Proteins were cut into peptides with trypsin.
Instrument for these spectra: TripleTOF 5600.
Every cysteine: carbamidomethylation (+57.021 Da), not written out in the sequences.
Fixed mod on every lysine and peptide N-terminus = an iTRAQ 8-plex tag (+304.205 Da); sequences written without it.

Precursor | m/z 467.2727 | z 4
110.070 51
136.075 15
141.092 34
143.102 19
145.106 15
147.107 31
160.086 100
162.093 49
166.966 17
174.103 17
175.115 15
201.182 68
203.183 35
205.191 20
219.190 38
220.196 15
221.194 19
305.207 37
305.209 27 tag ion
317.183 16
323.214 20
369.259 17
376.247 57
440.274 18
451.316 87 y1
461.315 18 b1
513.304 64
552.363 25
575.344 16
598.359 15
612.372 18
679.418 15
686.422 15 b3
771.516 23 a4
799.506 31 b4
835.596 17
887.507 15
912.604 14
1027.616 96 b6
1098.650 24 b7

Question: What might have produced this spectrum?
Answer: RQPILDAMDAK
Conf.: 0.90
Other candidates: -